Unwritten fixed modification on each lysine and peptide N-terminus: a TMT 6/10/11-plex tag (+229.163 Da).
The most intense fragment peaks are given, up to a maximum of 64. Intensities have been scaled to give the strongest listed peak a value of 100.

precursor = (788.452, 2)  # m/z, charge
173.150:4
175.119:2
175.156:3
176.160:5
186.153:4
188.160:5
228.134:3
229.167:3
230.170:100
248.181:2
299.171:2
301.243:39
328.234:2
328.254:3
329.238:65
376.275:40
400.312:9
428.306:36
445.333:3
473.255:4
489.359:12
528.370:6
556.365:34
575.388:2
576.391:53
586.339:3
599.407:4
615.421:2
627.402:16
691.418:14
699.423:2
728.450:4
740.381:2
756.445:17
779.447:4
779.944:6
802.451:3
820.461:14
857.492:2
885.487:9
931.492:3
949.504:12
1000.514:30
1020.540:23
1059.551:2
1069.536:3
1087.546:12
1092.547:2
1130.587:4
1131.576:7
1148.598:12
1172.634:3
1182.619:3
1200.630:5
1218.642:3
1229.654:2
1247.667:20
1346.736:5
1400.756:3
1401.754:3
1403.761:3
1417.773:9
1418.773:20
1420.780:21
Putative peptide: VVQAEEDSLK
Probability: 0.99
Modifications: only the fixed ones
Elemental formula: C63[13C]8H120N14[15N]2O23
Species: Drosophila melanogaster
Residues the ladder does not order: none
Fragment assignments: 228.13 internal-VQ | 230.17 intact tag | 299.17 internal-VQA | 301.24 a1 | 329.24 b1 | 376.28 y1 | 400.31 a2 | 428.31 b2 | 489.36 y2 | 528.37 a3 | 556.37 b3 | 576.39 y3 | 599.41 a4 | 627.40 b4 | 691.42 y4 | 728.45 a5 | 756.45 b5 | 779.45 p-H2O++ | 779.94 p-NH3++ | 802.45 y5-H2O | 820.46 y5 | 857.49 a6 | 885.49 b6 | 931.49 y6-H2O | 949.50 y6 | 1000.51 b7 | 1020.54 y7 | 1059.55 a8 | 1069.54 b8-H2O | 1087.55 b8 | 1130.59 y8-H2O | 1131.58 y8-NH3 | 1148.60 y8 | 1172.63 a9 | 1182.62 b9-H2O | 1200.63 b9 | 1229.65 y9-H2O | 1247.67 y9

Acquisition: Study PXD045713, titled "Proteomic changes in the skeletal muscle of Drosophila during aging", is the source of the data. The sample was taken from Drosophila melanogaster. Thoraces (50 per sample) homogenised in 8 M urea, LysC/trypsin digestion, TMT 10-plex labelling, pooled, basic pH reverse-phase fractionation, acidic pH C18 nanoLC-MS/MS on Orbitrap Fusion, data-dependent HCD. Recorded for this sample: run type: fraction series; strain: w1118; material: thorax (skeletal muscle), male; mixed conditions: age 1 week and 8 weeks; fraction: 7. Digest: trypsin. Instrument: Orbitrap Fusion (fragmentation by HCD).